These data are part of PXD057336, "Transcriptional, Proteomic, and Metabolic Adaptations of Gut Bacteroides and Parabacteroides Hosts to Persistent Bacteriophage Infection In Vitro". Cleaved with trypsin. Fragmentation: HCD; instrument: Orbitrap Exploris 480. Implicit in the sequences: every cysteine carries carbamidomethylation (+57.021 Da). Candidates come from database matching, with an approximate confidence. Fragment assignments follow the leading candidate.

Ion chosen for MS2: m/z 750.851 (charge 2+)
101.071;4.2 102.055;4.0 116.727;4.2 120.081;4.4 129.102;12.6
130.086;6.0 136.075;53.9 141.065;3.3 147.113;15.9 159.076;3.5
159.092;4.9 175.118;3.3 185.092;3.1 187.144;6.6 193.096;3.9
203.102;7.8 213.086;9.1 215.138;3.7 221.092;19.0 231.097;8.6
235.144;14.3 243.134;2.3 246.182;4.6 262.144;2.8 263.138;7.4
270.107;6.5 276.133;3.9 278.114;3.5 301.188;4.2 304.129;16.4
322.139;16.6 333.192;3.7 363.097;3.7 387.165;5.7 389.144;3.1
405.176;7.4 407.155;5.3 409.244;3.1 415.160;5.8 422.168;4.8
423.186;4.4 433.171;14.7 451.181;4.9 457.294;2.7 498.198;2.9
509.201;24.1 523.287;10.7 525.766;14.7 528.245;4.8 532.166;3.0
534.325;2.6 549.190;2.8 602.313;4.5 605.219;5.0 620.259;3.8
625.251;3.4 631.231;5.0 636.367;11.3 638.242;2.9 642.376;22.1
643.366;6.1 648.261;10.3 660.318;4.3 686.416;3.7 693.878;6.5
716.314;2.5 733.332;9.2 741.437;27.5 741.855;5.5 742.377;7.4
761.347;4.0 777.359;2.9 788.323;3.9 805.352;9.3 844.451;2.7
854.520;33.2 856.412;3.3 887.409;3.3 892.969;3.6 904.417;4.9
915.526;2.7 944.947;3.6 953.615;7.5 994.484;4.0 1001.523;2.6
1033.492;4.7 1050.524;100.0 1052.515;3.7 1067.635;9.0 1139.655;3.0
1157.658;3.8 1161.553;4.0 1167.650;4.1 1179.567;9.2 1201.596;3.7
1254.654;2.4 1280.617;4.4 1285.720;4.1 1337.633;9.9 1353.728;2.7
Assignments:
| m/z | ion |
|---|---|
| 147.11 | y1 +K |
| 246.18 | y2 +V |
| 409.24 | y3 +Y |
| 523.29 | y4 +N |
| 636.37 | y5 +I |
| 1050.52 | y9 |
| 525.77 | y9++ |
| 1179.57 | y10 +E |
| 1280.62 | y11 +T |
| 1337.63 | y12 +G |
| 221.09 | b2 +YG |
| 322.14 | b3 +T |
| 451.18 | b4 +E |
| 129.10 | y1-H2O |
| 130.09 | y1-NH3 |
| 1033.49 | y9-NH3 |
| 1161.55 | y10-H2O |
| 660.32 | y12-H2O++ |
| 304.13 | b3-H2O |
| 433.17 | b4-H2O |
| 193.10 | a2 |
| 423.19 | a4 |
| 741.86 | precursor-H2O++ |
| 141.07 | int GT-H2O |
| 159.08 | int GT |
| 203.10 | int TE-CO |
| 213.09 | int TE-H2O |
| 231.10 | int TE |
| 235.14 | int YV-CO |
| 263.14 | int YV |
| 278.11 | int NY |
| 415.16 | int PD(-18.01)GY |
| 528.25 | int PD(-18.01)GYI |
| 102.06 | immonium E |
| 136.08 | immonium Y |
Ranking:
  YGTEPD(-18.01)GYINYVK (fairly high)
Modifications: dehydration on D6 | Elemental formula: C70H97N15O22 | Theoretical neutral mass: 1499.6933 Da | Bond coverage: 9 of 12 | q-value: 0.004 | Neutral mass: 1499.687 Da